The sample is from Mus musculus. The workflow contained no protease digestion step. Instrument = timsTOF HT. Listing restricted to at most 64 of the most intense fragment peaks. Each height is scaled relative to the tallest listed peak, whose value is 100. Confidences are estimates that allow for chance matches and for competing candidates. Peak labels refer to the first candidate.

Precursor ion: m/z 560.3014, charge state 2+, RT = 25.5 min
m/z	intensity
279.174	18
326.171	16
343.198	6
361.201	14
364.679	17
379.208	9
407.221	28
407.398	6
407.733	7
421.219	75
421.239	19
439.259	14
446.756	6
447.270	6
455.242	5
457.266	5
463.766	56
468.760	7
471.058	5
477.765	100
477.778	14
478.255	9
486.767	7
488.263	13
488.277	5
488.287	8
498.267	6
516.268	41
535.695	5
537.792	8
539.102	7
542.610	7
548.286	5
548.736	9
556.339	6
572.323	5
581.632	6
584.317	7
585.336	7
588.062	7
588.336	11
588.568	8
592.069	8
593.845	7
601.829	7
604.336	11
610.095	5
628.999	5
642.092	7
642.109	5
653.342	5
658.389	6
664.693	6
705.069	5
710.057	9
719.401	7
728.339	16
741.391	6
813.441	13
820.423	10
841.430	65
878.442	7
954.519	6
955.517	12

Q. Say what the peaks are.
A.
y2 279.17
int(PDL) 326.17
b3-H2O 361.20
b6^2 364.68
b3 379.21
b7^2 421.22
b8-H2O^2 468.76
b8^2 477.77
b4-H2O 498.27
b4 516.27
y5 604.34
b6 728.34
y6 741.39
a7 813.44
b7 841.43
y7 878.44
b8 954.52

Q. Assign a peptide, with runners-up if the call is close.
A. [Acetyl]-AKHHPDLIF - 0.99

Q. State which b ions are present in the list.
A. b3, b4, b6, b7 and b8.

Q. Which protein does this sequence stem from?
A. PHD finger-like domain-containing protein 5A (Phf5a, P83870), residues 2 to 10.